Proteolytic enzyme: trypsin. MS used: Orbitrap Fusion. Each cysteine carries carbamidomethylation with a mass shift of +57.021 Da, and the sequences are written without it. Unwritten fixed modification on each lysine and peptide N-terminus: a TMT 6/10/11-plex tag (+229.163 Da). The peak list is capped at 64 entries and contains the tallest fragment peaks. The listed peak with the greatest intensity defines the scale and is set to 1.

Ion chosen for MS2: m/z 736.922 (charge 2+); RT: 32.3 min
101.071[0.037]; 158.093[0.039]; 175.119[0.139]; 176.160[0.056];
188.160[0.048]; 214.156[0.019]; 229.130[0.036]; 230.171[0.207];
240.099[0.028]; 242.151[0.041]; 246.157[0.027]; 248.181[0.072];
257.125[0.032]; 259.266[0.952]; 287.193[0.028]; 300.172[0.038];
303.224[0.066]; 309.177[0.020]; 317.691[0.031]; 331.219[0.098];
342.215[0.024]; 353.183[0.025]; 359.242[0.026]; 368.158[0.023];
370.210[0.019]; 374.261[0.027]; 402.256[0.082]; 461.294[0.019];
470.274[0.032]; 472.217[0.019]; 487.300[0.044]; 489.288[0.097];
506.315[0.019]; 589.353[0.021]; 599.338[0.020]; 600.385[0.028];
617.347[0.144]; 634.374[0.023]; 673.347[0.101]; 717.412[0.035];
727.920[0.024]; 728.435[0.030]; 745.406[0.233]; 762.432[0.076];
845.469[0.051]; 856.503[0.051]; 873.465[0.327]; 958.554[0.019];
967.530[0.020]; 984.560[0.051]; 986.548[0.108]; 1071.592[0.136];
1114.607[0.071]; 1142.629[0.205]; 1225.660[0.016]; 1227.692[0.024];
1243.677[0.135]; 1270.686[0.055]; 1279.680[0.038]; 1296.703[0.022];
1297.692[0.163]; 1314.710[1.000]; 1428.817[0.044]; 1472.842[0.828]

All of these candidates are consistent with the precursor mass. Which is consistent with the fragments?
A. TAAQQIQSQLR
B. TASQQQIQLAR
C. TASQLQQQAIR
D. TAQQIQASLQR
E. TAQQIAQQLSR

B.

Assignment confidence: 99%
Assignments: y1 175.12, y2 246.16, y3 359.24, y4 487.30, y5 600.39, y7 856.50, y8 984.56, y9 1071.59, y10 1142.63, b1 331.22, b2 402.26, b3 489.29, b4 617.35, b5 745.41, b6 873.47, b7 986.55, b8 1114.61, b9 1227.69, y1-17 158.09, y2-17 229.13, y3-17 342.22, y4-17 470.27, y8-17 967.53, b4-18 599.34, a1 303.22, a2 374.26, a3 461.29, a4 589.35, a5 717.41, a6 845.47, a7 958.55, prec-18^2+ 727.92, prec 1472.84, QQI internal 370.21, SQQQ internal 472.22, imm(Q) 101.07, tag ion 230.17